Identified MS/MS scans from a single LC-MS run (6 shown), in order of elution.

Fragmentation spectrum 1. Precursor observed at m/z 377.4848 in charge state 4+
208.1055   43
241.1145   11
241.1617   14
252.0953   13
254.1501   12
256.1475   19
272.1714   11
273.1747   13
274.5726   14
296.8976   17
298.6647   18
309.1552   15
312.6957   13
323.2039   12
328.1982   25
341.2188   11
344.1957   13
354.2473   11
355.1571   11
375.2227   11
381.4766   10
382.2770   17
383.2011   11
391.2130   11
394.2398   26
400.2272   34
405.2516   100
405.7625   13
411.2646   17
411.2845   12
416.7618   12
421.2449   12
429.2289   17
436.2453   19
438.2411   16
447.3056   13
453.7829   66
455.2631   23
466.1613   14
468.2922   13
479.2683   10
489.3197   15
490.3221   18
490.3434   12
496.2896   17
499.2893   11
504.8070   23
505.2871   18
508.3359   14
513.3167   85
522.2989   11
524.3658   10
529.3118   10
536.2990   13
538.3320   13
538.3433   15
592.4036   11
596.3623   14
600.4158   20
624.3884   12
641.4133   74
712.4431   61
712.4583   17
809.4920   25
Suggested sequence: KESKKPPAKLQPR
Confidence: confident
Mods: none; Monoisotopic mass: 1505.9042 Da; Source protein: Appetite-regulating hormone (Ghrl, Q9EQX0)
Assignments:
208.1055   43 ?
241.1145   11 b2-NH3
241.1617   14 ?
252.0953   13 ?
254.1501   12 ?
256.1475   19 ?
272.1714   11 y2
273.1747   13 ?
274.5726   14 ?
296.8976   17 ?
298.6647   18 ?
309.1552   15 ?
312.6957   13 y5-NH3^2
323.2039   12 ?
328.1982   25 ?
341.2188   11 ?
344.1957   13 ?
354.2473   11 internal KKP
355.1571   11 ?
375.2227   11 ?
381.4766   10 ?
382.2770   17 ?
383.2011   11 y3-NH3
391.2130   11 ?
394.2398   26 ?
400.2272   34 y3
405.2516   100 y7^2
405.7625   13 ?
411.2646   17 ?
411.2845   12 ?
416.7618   12 ?
421.2449   12 ?
429.2289   17 ?
436.2453   19 ?
438.2411   16 ?
447.3056   13 ?
453.7829   66 y8^2
455.2631   23 b4-H2O
466.1613   14 ?
468.2922   13 ?
479.2683   10 ?
489.3197   15 ?
490.3221   18 ?
490.3434   12 ?
496.2896   17 y4-NH3
499.2893   11 ?
504.8070   23 ?
505.2871   18 ?
508.3359   14 ?
513.3167   85 y4
522.2989   11 ?
524.3658   10 ?
529.3118   10 ?
536.2990   13 ?
538.3320   13 internal PAKLQ
538.3433   15 ?
592.4036   11 ?
596.3623   14 ?
600.4158   20 ?
624.3884   12 y5-NH3
641.4133   74 y5
712.4431   61 y6
712.4583   17 ?
809.4920   25 y7

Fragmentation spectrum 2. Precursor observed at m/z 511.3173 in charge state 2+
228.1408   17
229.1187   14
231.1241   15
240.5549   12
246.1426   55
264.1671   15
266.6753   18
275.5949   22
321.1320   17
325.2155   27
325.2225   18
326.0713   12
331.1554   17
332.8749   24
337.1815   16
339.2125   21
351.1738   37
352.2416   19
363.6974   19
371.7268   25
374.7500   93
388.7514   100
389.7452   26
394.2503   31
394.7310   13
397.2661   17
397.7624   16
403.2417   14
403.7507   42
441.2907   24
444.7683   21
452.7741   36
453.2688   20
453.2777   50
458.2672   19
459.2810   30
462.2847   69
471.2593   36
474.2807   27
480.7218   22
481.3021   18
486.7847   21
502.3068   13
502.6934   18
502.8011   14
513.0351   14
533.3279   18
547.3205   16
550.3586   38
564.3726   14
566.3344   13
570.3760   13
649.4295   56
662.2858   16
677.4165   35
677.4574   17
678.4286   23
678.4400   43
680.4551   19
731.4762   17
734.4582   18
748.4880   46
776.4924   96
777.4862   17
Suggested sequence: RGVKHVVQV
Confidence: fairly confident
Mods: none; Monoisotopic mass: 1020.6192 Da
Assignments:
228.1408   17 ?
229.1187   14 y2-NH3
231.1241   15 ?
240.5549   12 ?
246.1426   55 y2
264.1671   15 ?
266.6753   18 ?
275.5949   22 ?
321.1320   17 ?
325.2155   27 ?
325.2225   18 ?
326.0713   12 ?
331.1554   17 ?
332.8749   24 ?
337.1815   16 ?
339.2125   21 b6^2
351.1738   37 ?
352.2416   19 ?
363.6974   19 ?
371.7268   25 ?
374.7500   93 ?
388.7514   100 ?
389.7452   26 ?
394.2503   31 ?
394.7310   13 ?
397.2661   17 ?
397.7624   16 ?
403.2417   14 ?
403.7507   42 ?
441.2907   24 b4
444.7683   21 ?
452.7741   36 b8^2
453.2688   20 ?
453.2777   50 ?
458.2672   19 ?
459.2810   30 ?
462.2847   69 ?
471.2593   36 ?
474.2807   27 ?
480.7218   22 ?
481.3021   18 ?
486.7847   21 ?
502.3068   13 prec-H2O^2
502.6934   18 ?
502.8011   14 prec-NH3^2
513.0351   14 ?
533.3279   18 ?
547.3205   16 ?
550.3586   38 ?
564.3726   14 ?
566.3344   13 ?
570.3760   13 ?
649.4295   56 ?
662.2858   16 ?
677.4165   35 b6
677.4574   17 ?
678.4286   23 ?
678.4400   43 ?
680.4551   19 ?
731.4762   17 ?
734.4582   18 ?
748.4880   46 a7
776.4924   96 b7
777.4862   17 ?

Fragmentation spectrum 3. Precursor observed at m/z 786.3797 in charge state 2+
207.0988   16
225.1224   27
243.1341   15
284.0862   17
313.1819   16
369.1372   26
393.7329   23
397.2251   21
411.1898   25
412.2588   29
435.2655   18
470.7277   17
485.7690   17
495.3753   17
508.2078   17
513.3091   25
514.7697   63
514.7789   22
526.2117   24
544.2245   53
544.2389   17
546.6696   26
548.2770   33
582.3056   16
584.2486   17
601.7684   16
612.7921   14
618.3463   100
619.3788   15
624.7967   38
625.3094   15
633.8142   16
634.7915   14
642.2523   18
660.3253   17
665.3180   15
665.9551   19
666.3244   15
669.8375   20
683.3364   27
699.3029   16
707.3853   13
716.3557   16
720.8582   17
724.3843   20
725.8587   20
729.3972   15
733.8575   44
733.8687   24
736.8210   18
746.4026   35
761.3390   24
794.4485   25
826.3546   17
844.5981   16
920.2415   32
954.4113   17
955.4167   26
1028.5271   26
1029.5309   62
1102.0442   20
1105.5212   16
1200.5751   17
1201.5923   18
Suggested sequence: ELEGDPGQQPSKVTS
Confidence: confident
Mods: none; Monoisotopic mass: 1570.7475 Da; Source protein: Uncharacterized protein C5orf46 homolog (Gm94, Q3V2D2)
Assignments:
207.0988   16 y2
225.1224   27 b2-H2O
243.1341   15 b2
284.0862   17 ?
313.1819   16 ?
369.1372   26 ?
393.7329   23 ?
397.2251   21 ?
411.1898   25 b4-H2O
412.2588   29 ?
435.2655   18 ?
470.7277   17 ?
485.7690   17 ?
495.3753   17 ?
508.2078   17 ?
513.3091   25 ?
514.7697   63 y10^2
514.7789   22 ?
526.2117   24 b5-H2O
544.2245   53 b5
544.2389   17 ?
546.6696   26 ?
548.2770   33 ?
582.3056   16 ?
584.2486   17 ?
601.7684   16 ?
612.7921   14 ?
618.3463   100 y6
619.3788   15 ?
624.7967   38 b12-H2O^2
625.3094   15 ?
633.8142   16 ?
634.7915   14 ?
642.2523   18 ?
660.3253   17 ?
665.3180   15 y13^2
665.9551   19 ?
666.3244   15 ?
669.8375   20 ?
683.3364   27 b13^2
699.3029   16 ?
707.3853   13 ?
716.3557   16 ?
720.8582   17 ?
724.3843   20 ?
725.8587   20 ?
729.3972   15 ?
733.8575   44 b14^2
733.8687   24 ?
736.8210   18 ?
746.4026   35 y7
761.3390   24 ?
794.4485   25 ?
826.3546   17 b8
844.5981   16 ?
920.2415   32 ?
954.4113   17 b9
955.4167   26 ?
1028.5271   26 y10
1029.5309   62 ?
1102.0442   20 ?
1105.5212   16 ?
1200.5751   17 y12
1201.5923   18 ?

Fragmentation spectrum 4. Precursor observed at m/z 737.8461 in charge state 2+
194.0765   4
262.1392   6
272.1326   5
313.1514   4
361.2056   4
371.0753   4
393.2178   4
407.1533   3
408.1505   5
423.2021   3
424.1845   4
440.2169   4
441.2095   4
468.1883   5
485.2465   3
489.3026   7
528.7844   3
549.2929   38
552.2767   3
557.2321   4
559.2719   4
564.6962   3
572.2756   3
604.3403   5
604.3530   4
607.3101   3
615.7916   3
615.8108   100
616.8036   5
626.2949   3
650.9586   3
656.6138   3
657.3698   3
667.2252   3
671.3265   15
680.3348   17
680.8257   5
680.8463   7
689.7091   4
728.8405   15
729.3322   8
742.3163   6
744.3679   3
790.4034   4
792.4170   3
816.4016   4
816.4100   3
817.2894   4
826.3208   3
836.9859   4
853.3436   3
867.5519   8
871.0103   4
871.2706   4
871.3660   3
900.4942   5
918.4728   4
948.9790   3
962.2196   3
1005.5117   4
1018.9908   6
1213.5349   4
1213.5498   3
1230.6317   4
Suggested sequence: DEPQSQWDKVKD
Confidence: confident
Mods: none; Monoisotopic mass: 1473.6736 Da; Source protein: Apolipoprotein A-I (Apoa1, Q00623)
Assignments:
194.0765   4 ?
262.1392   6 y2
272.1326   5 ?
313.1514   4 internal PQS
361.2056   4 y3
371.0753   4 ?
393.2178   4 ?
407.1533   3 ?
408.1505   5 ?
423.2021   3 ?
424.1845   4 ?
440.2169   4 ?
441.2095   4 internal PQSQ
468.1883   5 ?
485.2465   3 ?
489.3026   7 y4
528.7844   3 ?
549.2929   38 ?
552.2767   3 ?
557.2321   4 ?
559.2719   4 ?
564.6962   3 ?
572.2756   3 ?
604.3403   5 y5
604.3530   4 ?
607.3101   3 ?
615.7916   3 ?
615.8108   100 y10^2
616.8036   5 ?
626.2949   3 ?
650.9586   3 ?
656.6138   3 ?
657.3698   3 ?
667.2252   3 ?
671.3265   15 b11^2
680.3348   17 y11^2
680.8257   5 ?
680.8463   7 ?
689.7091   4 ?
728.8405   15 prec-H2O^2
729.3322   8 prec-NH3^2
742.3163   6 internal PQSQWD
744.3679   3 ?
790.4034   4 y6
792.4170   3 ?
816.4016   4 ?
816.4100   3 ?
817.2894   4 ?
826.3208   3 ?
836.9859   4 ?
853.3436   3 b7-H2O
867.5519   8 ?
871.0103   4 ?
871.2706   4 ?
871.3660   3 b7
900.4942   5 ?
918.4728   4 y7
948.9790   3 ?
962.2196   3 ?
1005.5117   4 y8
1018.9908   6 ?
1213.5349   4 ?
1213.5498   3 b10
1230.6317   4 y10

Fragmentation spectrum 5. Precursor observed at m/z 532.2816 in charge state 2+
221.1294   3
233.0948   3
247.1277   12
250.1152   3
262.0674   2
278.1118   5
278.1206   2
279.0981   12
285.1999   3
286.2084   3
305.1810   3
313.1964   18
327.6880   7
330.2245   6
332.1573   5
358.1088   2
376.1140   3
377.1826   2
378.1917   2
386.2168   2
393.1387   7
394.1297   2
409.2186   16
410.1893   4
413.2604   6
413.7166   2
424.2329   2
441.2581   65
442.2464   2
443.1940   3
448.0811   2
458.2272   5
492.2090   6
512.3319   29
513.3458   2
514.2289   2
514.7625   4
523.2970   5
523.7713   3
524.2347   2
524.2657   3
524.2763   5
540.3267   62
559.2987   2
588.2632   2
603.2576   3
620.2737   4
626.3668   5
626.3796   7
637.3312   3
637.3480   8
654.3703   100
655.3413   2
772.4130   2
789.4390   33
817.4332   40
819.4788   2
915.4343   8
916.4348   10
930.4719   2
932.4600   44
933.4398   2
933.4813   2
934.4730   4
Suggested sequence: RGVQVNYDL
Confidence: confident
Mods: none; Monoisotopic mass: 1062.5458 Da; Source protein: Protein sel-1 homolog 1 (Sel1l, Q9Z2G6)
Assignments:
221.1294   3 b4^2
233.0948   3 ?
247.1277   12 y2
250.1152   3 ?
262.0674   2 ?
278.1118   5 internal NY
278.1206   2 ?
279.0981   12 internal YD
285.1999   3 a3
286.2084   3 ?
305.1810   3 ?
313.1964   18 b3
327.6880   7 b6^2
330.2245   6 ?
332.1573   5 ?
358.1088   2 ?
376.1140   3 ?
377.1826   2 internal VNY
378.1917   2 ?
386.2168   2 ?
393.1387   7 internal NYD
394.1297   2 ?
409.2186   16 b7^2
410.1893   4 y3
413.2604   6 a4
413.7166   2 ?
424.2329   2 b4-NH3
441.2581   65 b4
442.2464   2 ?
443.1940   3 ?
448.0811   2 ?
458.2272   5 b8-NH3^2
492.2090   6 internal VNYD
512.3319   29 a5
513.3458   2 ?
514.2289   2 ?
514.7625   4 ?
523.2970   5 b5-NH3
523.7713   3 prec-NH3^2
524.2347   2 y4
524.2657   3 ?
524.2763   5 ?
540.3267   62 b5
559.2987   2 ?
588.2632   2 ?
603.2576   3 ?
620.2737   4 ?
626.3668   5 ?
626.3796   7 ?
637.3312   3 ?
637.3480   8 b6-NH3
654.3703   100 b6
655.3413   2 ?
772.4130   2 ?
789.4390   33 a7
817.4332   40 b7
819.4788   2 ?
915.4343   8 b8-NH3
916.4348   10 ?
930.4719   2 ?
932.4600   44 b8
933.4398   2 ?
933.4813   2 ?
934.4730   4 ?

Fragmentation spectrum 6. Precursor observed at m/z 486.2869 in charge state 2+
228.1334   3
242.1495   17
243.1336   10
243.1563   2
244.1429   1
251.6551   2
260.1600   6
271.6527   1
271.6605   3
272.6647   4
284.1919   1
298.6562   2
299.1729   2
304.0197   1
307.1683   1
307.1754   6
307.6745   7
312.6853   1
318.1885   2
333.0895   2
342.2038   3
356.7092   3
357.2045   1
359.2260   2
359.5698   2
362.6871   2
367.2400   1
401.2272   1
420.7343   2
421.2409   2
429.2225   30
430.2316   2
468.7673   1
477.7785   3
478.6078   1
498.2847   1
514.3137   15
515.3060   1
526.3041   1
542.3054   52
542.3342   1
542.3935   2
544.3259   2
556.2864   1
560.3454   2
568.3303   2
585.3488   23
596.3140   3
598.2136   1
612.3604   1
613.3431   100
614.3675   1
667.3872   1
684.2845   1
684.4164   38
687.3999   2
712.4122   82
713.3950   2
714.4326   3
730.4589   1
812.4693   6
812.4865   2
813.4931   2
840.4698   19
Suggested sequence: RGSQLAVQL
Confidence: confident
Mods: none; Monoisotopic mass: 970.5560 Da; Source protein: Angiopoietin-related protein 4 (Angptl4, Q9Z1P8)
Assignments:
228.1334   3 internal VQ
242.1495   17 y2-H2O
243.1336   10 y2-NH3
243.1563   2 ?
244.1429   1 ?
251.6551   2 ?
260.1600   6 y2
271.6527   1 b5^2
271.6605   3 ?
272.6647   4 ?
284.1919   1 ?
298.6562   2 ?
299.1729   2 internal AVQ
304.0197   1 ?
307.1683   1 ?
307.1754   6 b6^2
307.6745   7 ?
312.6853   1 ?
318.1885   2 ?
333.0895   2 ?
342.2038   3 y3-NH3
356.7092   3 b7^2
357.2045   1 ?
359.2260   2 y3
359.5698   2 ?
362.6871   2 ?
367.2400   1 ?
401.2272   1 a4
420.7343   2 b8^2
421.2409   2 ?
429.2225   30 b4
430.2316   2 ?
468.7673   1 ?
477.7785   3 prec-NH3^2
478.6078   1 ?
498.2847   1 ?
514.3137   15 a5
515.3060   1 ?
526.3041   1 ?
542.3054   52 b5
542.3342   1 ?
542.3935   2 ?
544.3259   2 ?
556.2864   1 ?
560.3454   2 ?
568.3303   2 ?
585.3488   23 a6
596.3140   3 b6-NH3
598.2136   1 ?
612.3604   1 ?
613.3431   100 b6
614.3675   1 ?
667.3872   1 ?
684.2845   1 ?
684.4164   38 a7
687.3999   2 ?
712.4122   82 b7
713.3950   2 ?
714.4326   3 ?
730.4589   1 ?
812.4693   6 a8
812.4865   2 ?
813.4931   2 ?
840.4698   19 b8

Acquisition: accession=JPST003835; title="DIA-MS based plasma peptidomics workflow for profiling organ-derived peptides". Organism(s): Mus musculus. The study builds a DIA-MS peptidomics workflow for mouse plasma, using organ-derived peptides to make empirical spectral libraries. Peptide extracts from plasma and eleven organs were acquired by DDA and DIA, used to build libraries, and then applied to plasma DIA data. The sample: material: plasma; extract: endogenous peptide extract. Take into account that no protease digestion was applied to these peptides. Acquired on timsTOF HT.